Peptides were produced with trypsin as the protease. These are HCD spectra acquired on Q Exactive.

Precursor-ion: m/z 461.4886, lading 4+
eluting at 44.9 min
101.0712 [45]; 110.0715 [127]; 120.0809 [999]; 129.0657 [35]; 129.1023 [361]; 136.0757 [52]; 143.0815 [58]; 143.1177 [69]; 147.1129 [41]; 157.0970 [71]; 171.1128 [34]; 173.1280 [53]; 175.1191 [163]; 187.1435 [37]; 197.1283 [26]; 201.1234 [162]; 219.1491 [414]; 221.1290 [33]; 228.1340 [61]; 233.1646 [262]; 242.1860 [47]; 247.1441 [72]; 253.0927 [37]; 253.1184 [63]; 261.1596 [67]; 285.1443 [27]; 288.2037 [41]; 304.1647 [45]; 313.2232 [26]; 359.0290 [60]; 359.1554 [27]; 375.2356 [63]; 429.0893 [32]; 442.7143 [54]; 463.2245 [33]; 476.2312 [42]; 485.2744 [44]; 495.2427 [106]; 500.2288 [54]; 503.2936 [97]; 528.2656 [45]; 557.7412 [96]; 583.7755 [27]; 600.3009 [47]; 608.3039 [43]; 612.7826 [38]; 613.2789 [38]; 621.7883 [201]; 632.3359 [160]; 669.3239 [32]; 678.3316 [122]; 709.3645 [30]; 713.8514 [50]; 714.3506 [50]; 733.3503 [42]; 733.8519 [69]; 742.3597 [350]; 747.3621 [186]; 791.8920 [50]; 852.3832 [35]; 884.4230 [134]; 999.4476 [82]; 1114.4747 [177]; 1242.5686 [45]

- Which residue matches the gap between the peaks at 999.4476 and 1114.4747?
  The step is 115.0271; aspartate (D) has residue mass 115.0269 and matches it.

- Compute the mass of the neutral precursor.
  From (m/z − 1.00728) × 4 we get 1841.925 Da.

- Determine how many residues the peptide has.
  The peptide is 16 residues long.

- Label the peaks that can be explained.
  101.07 immonium Q; 110.07 immonium H; 120.08 immonium F; 129.07 int. GA; 129.10 int. VG-CO; 157.10 int. VG; 173.13 int. SI-CO; 175.12 y1; 201.12 int. SI; 219.15 int. FV-CO; 228.13 int. VGA; 233.16 a2; 242.19 int. LK; 247.14 int. FV; 253.09 int. DH; 261.16 b2; 288.20 y2; 304.16 int. FVG; 313.22 int. ALK; 359.16 int. KDD; 375.24 y3; 442.71 y7^2+; 476.23 y12^3+; 495.24 y13^3+; 500.23 y8^2+; 503.29 y4; 528.27 y14^3+; 557.74 y9^2+; 612.78 y10-H2O^2+; 613.28 y10-NH3^2+; 621.79 y10^2+; 632.34 y5; 669.32 y11-H2O^2+; 678.33 y11^2+; 713.85 y12^2+; 714.35 y12^2+ isotope; 733.35 y13-H2O^2+; 733.85 y13-NH3^2+; 742.36 y13^2+; 747.36 y6; 791.89 y14^2+; 884.42 y7; 999.45 y8; 1114.47 y9; 1242.57 y10

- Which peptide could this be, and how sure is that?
  LFVGALKDDHDEQSIR
ID confidence: firm, 99%

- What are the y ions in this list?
  y1, y2, y3, y4, y5, y6, y7, y8, y9, y10, y11, y12, y13 and y14.

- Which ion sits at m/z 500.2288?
  m/z 500.2288 = y8^2+; the last 8 residues (DHDEQSIR), charge 2+.

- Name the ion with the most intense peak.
  The ion immonium F gives the peak at m/z 120.0809; it corresponds to the immonium ion of phenylalanine.